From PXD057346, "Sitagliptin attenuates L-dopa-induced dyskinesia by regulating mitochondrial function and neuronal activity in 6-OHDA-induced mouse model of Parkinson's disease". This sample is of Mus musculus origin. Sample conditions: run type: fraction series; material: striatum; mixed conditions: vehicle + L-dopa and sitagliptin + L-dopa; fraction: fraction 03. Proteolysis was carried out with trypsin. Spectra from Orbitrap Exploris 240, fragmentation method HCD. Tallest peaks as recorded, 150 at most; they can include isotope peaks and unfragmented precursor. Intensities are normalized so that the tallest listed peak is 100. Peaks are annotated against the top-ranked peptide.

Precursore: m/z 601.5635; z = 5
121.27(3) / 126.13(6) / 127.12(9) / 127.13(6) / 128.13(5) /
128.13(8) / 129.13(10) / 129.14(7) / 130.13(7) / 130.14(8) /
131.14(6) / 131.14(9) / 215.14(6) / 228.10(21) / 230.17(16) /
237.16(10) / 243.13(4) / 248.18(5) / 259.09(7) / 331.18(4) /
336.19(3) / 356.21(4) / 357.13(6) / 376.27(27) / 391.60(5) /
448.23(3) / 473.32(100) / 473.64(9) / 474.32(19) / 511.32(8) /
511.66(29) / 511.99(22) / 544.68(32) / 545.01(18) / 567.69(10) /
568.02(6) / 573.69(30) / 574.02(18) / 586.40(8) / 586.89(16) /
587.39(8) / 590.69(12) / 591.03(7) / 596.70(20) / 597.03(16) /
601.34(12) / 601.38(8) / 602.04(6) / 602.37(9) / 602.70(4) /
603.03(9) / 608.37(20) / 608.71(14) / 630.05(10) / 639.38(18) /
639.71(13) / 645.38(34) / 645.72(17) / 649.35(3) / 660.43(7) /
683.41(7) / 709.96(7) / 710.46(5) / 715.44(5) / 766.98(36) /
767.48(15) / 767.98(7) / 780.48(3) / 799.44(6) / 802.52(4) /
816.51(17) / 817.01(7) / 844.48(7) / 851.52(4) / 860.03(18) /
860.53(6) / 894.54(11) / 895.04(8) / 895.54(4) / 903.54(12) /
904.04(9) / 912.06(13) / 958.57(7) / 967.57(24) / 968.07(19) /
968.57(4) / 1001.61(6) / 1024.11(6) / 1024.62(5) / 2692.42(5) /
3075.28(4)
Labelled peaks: 126.13 reporter ion | 127.12 reporter ion | 127.13 reporter ion | 128.13 reporter ion | 128.13 reporter ion | 129.13 reporter ion | 129.14 reporter ion | 130.13 reporter ion | 130.14 reporter ion | 131.14 reporter ion | 131.14 reporter ion | 215.14 internal LE-CO | 230.17 intact tag | 237.16 y2++ | 243.13 internal LE | 259.09 internal EE | 356.21 internal LLE | 376.27 y1 | 391.60 b4+++ | 473.32 y2 | 473.64 b6+++ | 474.32 y2 isotope | 511.66 b7+++ | 511.99 b7+++ isotope | 544.68 b8+++ | 545.01 b8+++ isotope | 573.69 b9+++ | 574.02 b9+++ isotope | 586.40 y3 | 586.89 b4++ | 587.39 b4++ isotope | 645.38 b11+++ | 645.72 b11+++ isotope | 660.43 b5++ | 709.96 b6++ | 710.46 b6++ isotope | 715.44 y4 | 766.98 b7++ | 767.48 b7++ isotope | 767.98 b7++ 2nd isotope | 816.51 b8++ | 817.01 b8++ isotope | 844.48 y5 | 851.52 b9-NH3++ | 860.03 b9++ | 860.53 b9++ isotope | 894.54 b10-H2O++ | 895.04 b10-H2O++ isotope | 895.54 b10-H2O++ 2nd isotope | 903.54 b10++ | 904.04 b10++ isotope | 958.57 b11-H2O++ | 967.57 b11++ | 968.07 b11++ isotope | 968.57 b11++ 2nd isotope | 1024.11 b12++ | 1024.62 b12++ isotope
Putative peptide: (tmt)-K(tmt)K(tmt)IDFVNVSSQLLEELPK(tmt) (almost certain)
Calculated mass: 3002.8191 Da; Protein: Exocyst complex component 1 (Exoc1, Q6P1Y9); Position in protein: 125-142